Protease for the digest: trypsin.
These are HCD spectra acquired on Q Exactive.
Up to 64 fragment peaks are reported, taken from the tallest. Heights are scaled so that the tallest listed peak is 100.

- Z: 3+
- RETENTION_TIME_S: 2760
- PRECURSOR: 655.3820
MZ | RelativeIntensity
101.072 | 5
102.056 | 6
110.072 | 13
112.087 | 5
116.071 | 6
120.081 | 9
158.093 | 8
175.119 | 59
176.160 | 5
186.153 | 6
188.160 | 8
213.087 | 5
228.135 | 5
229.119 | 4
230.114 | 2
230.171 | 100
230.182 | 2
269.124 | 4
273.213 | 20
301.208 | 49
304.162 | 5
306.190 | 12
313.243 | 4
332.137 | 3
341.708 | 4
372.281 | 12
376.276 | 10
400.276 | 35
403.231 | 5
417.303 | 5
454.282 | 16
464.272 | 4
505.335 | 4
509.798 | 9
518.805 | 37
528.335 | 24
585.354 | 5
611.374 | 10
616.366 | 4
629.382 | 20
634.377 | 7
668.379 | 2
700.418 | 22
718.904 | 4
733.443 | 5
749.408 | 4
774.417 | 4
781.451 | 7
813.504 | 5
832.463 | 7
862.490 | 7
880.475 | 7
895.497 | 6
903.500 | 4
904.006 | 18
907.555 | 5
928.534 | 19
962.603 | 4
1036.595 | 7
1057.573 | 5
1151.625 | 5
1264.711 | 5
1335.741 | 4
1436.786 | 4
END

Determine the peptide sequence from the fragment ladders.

Neutral mass 1963.124 Da (precursor m/z 655.3820, 3+).

y series, C-terminal end first, starting from the mass of water plus a proton (19.018):
y1 175.119: +156.101 = R
y2 304.162: +129.043 = E
y3 403.231: +99.069 = V
y5 907.555: +504.324 = a gap that fits F + K(+229.16) (order open)
y6 1036.595: +129.040 = E
y7 1151.625: +115.030 = D
y8 1264.711: +113.086 = L/I
y9 1335.741: +71.030 = A
y10 1436.786: +101.045 = T
Whole peptide (MH+) minus the last y ion: 527.35 = residues left unassigned

b ions: N-terminus first, starting mass one proton (1.007):
b1 301.208: +300.201 = A with the terminal +229.16
b2 400.276: +99.068 = V
b3 528.335: +128.059 = Q
b4 629.382: +101.047 = T
b5 700.418: +71.036 = A
b6 813.504: +113.086 = L/I
b7 928.534: +115.030 = D
b8 1057.573: +129.039 = E

So far the sequence reads (+229.16)-AVQTALDE[504.324 Da]VER, with masses in place of the unread parts. Mass does not tell L from I, so L stands for either.

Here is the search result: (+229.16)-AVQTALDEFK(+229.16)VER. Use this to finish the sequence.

Gap 504.324 -> FK(+229.16) (504.326)
The whole peptide comes to 1963.114 Da, against 1963.124 measured.

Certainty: 0.99
Fragment matches:
ion	m/z
immonium Q	101.07
immonium E	102.06
immonium R-NH3	112.09
immonium F	120.08
y1-NH3	158.09
y1	175.12
internal VQ	228.14
internal LD	229.12
internal QT	230.11
tag ion	230.17
a1	273.21
b1	301.21
y2	304.16
a2	372.28
b2	400.28
y3	403.23
y5²⁺	454.28
internal FK(+229.16)	505.34
y6-H2O²⁺	509.80
y6²⁺	518.81
b3	528.34
b4-H2O	611.37
internal EFK(+229.16)-H2O	616.37
b4	629.38
internal EFK(+229.16)	634.38
y9²⁺	668.38
b5	700.42
y10²⁺	718.90
internal EFK(+229.16)V	733.44
internal DEFK(+229.16)	749.41
y11-NH3²⁺	774.42
b10²⁺	781.45
b6	813.50
y12²⁺	832.46
y5	907.56
b7	928.53
y6	1036.60
b8	1057.57
y7	1151.63
y8	1264.71
y9	1335.74
y10	1436.79